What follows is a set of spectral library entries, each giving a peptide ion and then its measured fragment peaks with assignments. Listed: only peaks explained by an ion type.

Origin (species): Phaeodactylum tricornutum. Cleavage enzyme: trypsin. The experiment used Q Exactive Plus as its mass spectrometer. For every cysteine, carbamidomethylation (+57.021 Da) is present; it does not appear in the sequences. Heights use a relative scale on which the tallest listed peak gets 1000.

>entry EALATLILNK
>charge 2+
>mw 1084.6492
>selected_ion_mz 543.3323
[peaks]
84.045, 86 <imm. E-H2O>;
84.081, 85 <imm. K-NH3>;
86.097, 1000 <imm. L/I>;
87.056, 28 <imm. N>;
102.055, 88 <a1>;
129.102, 179 <y1-H2O>;
130.086, 49 <y1-NH3>;
147.112, 93 <y1>;
157.133, 94 <internal-AL-CO>;
173.091, 207 <a2>;
183.076, 95 <b2-H2O>;
185.128, 58 <internal-AL>;
187.143, 40 <internal-TL-CO>;
197.128, 18 <internal-TL-H2O>;
199.180, 37 <internal-LI-CO>;
200.139, 19 <internal-LN-CO>;
201.086, 212 <b2>;
215.138, 68 <internal-TL>;
227.175, 48 <internal-LI>;
228.133, 34 <internal-LN>;
244.128, 38 <y2-NH3>;
261.155, 171 <y2>;
286.175, 61 <a3>;
296.159, 130 <b3-H2O>;
314.170, 35 <b3>;
328.222, 53 <internal-TLI>;
357.211, 26 <y3-NH3>;
367.197, 28 <b4-H2O>;
374.238, 164 <y3>;
377.742, 18 <y7-H2O(2+)>;
399.260, 60 <internal-LATL>;
468.242, 32 <b5-H2O>;
487.322, 103 <y4>;
600.406, 79 <y5>;
701.453, 131 <y6>;
754.480, 28 <y7-H2O>;
772.489, 111 <y7>;
885.575, 29 <y8>
$$$$
Confidence in the match: 99%

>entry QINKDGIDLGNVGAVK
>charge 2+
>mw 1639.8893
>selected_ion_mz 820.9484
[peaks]
129.065, 116 <internal-GA>;
129.102, 1000 <y1-H2O>;
130.086, 271 <y1-NH3>;
147.112, 538 <y1>;
214.154, 787 <a2>;
224.139, 152 <b2-H2O>;
228.133, 116 <internal-IN>;
242.149, 279 <b2>;
243.145, 254 <internal-NK>;
246.180, 319 <y2>;
317.216, 169 <y3>;
338.181, 218 <b3-H2O>;
374.238, 537 <y4>;
473.306, 164 <y5>;
581.300, 110 <b5-H2O>;
582.288, 315 <b5-NH3>;
587.346, 104 <y6>;
643.358, 191 <y13(2+)>;
644.371, 346 <y7>;
700.375, 169 <y14(2+)>;
757.455, 357 <y8>;
811.945, 457 <precursor-H2O(2+)>;
812.442, 761 <precursor-NH3(2+)>;
867.414, 136 <b8-NH3>;
872.478, 457 <y9>;
1042.585, 444 <y11>;
1151.564, 118 <b11-NH3>;
1157.611, 491 <y12>;
1285.701, 110 <y13>;
1399.751, 288 <y14>
$$$$
Confidence in the match: 99%

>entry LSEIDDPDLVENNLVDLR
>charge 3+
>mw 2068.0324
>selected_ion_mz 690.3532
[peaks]
173.128, 289 <a2>;
175.118, 398 <y1>;
183.112, 181 <b2-H2O>;
189.086, 38 <internal-SE-CO>;
200.138, 38 <internal-NL-CO>;
201.122, 302 <b2>;
213.086, 278 <internal-DP>;
215.139, 120 <internal-EI-CO>;
217.081, 80 <internal-SE>;
228.134, 87 <internal-NL>;
229.094, 43 <internal-NN>;
229.118, 136 <internal-ID>;
243.132, 42 <internal-EI>;
288.202, 1000 <y2>;
312.155, 219 <b3-H2O>;
326.171, 107 <internal-PDL>;
328.112, 88 <internal-DDP>;
330.164, 231 <b3>;
344.144, 43 <internal-IDD>;
403.228, 274 <y3>;
425.239, 49 <b4-H2O>;
443.247, 50 <b4>;
502.298, 300 <y4>;
558.273, 77 <b5>;
615.383, 165 <y5>;
655.300, 48 <b6-H2O>;
673.303, 154 <b6>;
729.424, 153 <y6>;
826.442, 42 <y7-NH3>;
843.468, 292 <y7>;
885.381, 243 <b8>;
954.495, 43 <y8-H2O>;
955.480, 203 <y8-NH3>;
972.509, 516 <y8>;
998.465, 104 <b9>;
1071.579, 143 <y9>
$$$$
Confidence in the match: 99%

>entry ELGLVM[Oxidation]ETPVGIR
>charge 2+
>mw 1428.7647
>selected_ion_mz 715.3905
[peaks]
102.055, 179 <a1>;
143.118, 386 <internal-LG-CO>;
158.092, 113 <y1-NH3>;
169.133, 125 <internal-PV-CO>;
171.112, 237 <internal-LG>;
175.119, 656 <y1>;
185.164, 165 <internal-LV-CO>;
197.128, 380 <internal-PV>;
213.159, 108 <internal-LV>;
215.138, 817 <a2>;
225.123, 604 <b2-H2O>;
243.133, 239 <b2>;
247.110, 134 <internal-VM[Oxidation]>;
254.149, 334 <internal-PVG>;
270.180, 120 <internal-GLV>;
277.085, 149 <internal-M[Oxidation]E>;
282.144, 178 <b3-H2O>;
300.154, 644 <b3>;
313.186, 931 <y6-NH3(2+)>;
345.223, 304 <y3>;
367.233, 505 <internal-PVGI>;
385.244, 274 <a4>;
395.228, 287 <b4-H2O>;
413.241, 139 <b4>;
494.296, 138 <b5-H2O>;
509.272, 96 <y9(2+)>;
541.344, 942 <y5>;
642.392, 605 <y6>;
753.424, 102 <y7-H2O>;
771.433, 649 <y7>;
854.471, 1000 <y8-CH4SO>;
918.470, 894 <y8>;
953.539, 737 <y9-CH4SO>;
1017.537, 427 <y9>;
1123.644, 216 <y11-CH4SO>
$$$$
Confidence in the match: 99%

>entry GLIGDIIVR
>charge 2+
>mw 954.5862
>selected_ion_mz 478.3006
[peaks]
72.081, 55 <imm. V>;
86.097, 1000 <imm. L/I>;
143.117, 334 <a2>;
158.091, 12 <y1-NH3>;
171.112, 132 <b2>;
175.118, 110 <y1>;
199.179, 47 <internal-LI-CO>;
213.158, 14 <internal-IV>;
227.174, 18 <internal-LI>;
257.159, 25 <y2-NH3>;
274.186, 24 <y2>;
284.196, 14 <b3>;
286.138, 60 <internal-IGD>;
370.244, 15 <y3-NH3>;
387.269, 47 <y3>;
399.222, 27 <internal-LIGD>;
500.353, 172 <y4>;
615.379, 74 <y5>;
672.400, 385 <y6>;
785.483, 138 <y7>
$$$$
Confidence in the match: 99%

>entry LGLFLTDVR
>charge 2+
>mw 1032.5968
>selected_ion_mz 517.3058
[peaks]
72.081, 183 <imm. V>;
74.060, 15 <imm. T>;
86.097, 1000 <imm. L/I>;
120.081, 244 <imm. F>;
143.117, 66 <a2>;
158.092, 17 <y1-NH3>;
171.112, 110 <b2>;
175.119, 102 <y1>;
187.144, 10 <internal-LT-CO>;
197.128, 19 <internal-LT-H2O>;
215.138, 23 <internal-LT>;
233.164, 110 <internal-LF-CO>;
257.160, 28 <y2-NH3>;
261.159, 53 <internal-LF>;
274.186, 506 <y2>;
284.196, 92 <b3>;
318.182, 37 <internal-GLF>;
389.213, 25 <y3>;
403.270, 18 <a4>;
431.264, 17 <b4>;
490.260, 85 <y4>;
603.344, 188 <y5>;
750.411, 226 <y6>;
863.498, 30 <y7>;
920.519, 121 <y8>
$$$$
Confidence in the match: 99%